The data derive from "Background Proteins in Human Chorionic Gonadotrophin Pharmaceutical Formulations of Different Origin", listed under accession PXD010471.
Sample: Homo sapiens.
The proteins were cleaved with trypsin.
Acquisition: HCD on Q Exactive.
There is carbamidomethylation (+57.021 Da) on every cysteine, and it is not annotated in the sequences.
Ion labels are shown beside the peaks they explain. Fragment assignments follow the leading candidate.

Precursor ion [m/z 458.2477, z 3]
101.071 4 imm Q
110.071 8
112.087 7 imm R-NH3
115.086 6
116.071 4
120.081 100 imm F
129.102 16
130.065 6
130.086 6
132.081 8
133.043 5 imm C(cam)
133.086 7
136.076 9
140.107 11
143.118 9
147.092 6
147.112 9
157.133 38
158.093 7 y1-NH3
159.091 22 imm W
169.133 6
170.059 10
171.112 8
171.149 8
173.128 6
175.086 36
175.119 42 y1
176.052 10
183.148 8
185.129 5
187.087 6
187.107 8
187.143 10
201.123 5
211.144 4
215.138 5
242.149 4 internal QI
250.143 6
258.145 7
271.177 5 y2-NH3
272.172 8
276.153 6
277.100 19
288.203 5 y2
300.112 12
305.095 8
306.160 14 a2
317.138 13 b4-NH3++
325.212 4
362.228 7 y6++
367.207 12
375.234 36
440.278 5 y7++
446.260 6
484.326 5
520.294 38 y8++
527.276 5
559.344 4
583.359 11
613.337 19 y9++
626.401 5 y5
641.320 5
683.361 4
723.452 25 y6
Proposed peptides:
- FWCRPPQILR [0.99]
Modified residues: only the fixed ones | Monoisotopic mass: 1371.7234 Da | Mass error: -1.5 ppm | Matched intensity: 43% | Taxon: Homo sapiens | Observed mass: 1371.721 Da | Order taken from the database: P6-I8